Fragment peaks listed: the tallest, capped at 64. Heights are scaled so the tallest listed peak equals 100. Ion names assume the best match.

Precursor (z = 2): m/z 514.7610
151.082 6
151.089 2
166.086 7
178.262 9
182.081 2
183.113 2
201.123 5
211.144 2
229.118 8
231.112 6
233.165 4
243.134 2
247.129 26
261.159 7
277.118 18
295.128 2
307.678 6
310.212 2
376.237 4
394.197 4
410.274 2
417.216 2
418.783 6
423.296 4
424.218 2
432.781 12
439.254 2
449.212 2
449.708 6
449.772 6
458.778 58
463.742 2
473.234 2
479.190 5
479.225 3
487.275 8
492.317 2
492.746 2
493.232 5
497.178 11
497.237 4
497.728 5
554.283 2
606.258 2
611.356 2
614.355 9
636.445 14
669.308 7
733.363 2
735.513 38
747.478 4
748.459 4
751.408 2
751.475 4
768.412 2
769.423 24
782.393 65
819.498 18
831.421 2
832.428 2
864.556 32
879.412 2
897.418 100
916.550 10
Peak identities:
247.13: y(2) +DL
211.14: b(2) +LP
310.21: b(3) +V
439.25: b(4) +E
554.28: b(5) +D
669.31: b(6) +D
782.39: b(7) +I
897.42: b(8) +D
229.12: y(2)-H2O
879.41: b(8)-H2O
Best match: LPVEDDIDL
Conf.: firm
Other candidates: none found
Modified residues: none
Molecular formula: C45H73N9O18
Calculated monoisotopic mass: 1027.5074 Da
Backbone bonds with an ion: 7 of 8
From protein: Protein disulfide-isomerase A6 (PDIA6, Q15084)
Residues: 419-427
Measured neutral mass: 1027.507 Da
Likely co-fragmented peptide: LPAKILVEF, charge 2, m/z 515.32; its peaks: y(1) 166.09, y(2) 295.13, y(3) 394.20, b(4) 410.27, b(6) 636.45, b(7) 735.51, y(6) 748.46, y(7) 819.50, b(8) 864.56, y(8) 916.55

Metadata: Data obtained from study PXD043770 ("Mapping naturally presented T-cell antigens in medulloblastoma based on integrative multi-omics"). The sample derives from Homo sapiens. Sample details: material: brain tumor tissue; clinical group: medulloblastoma; extract: HLA class I immunoprecipitation (W6/32). The spectra come from peptides that were not subjected to protease digestion. Fragmentation: CID; instrument: Orbitrap Fusion Lumos.